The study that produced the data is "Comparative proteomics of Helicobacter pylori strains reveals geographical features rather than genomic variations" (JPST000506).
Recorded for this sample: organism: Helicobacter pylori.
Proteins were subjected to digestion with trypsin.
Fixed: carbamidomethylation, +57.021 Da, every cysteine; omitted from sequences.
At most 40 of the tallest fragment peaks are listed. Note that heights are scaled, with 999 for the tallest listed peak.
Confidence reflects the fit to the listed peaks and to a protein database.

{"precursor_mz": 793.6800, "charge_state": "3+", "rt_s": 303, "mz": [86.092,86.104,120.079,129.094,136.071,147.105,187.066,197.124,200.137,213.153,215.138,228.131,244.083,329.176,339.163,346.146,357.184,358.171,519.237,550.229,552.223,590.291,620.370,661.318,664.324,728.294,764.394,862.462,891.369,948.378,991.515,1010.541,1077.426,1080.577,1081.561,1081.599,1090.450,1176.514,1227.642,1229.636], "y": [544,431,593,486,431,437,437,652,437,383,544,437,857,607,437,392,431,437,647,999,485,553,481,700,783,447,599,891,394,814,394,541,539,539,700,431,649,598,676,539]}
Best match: MDGNMAILEDIVEGN(deam)DAANEEK
Assignment confidence: probable, 85%
Alternative assignments: none close
Mods: deamidation on N15
Chemical formula: C96H155N25O41S2
Theoretical neutral mass: 2378.0254 Da
Error: -3.0 ppm
Matched intensity: 19%
Species: Helicobacter pylori
Peak identities: [(519.237, "y4"), (661.318, "y6"), (891.369, "y8"), (948.378, "y9"), (1077.426, "y10"), (1176.514, "y11"), (1090.450, "b10")]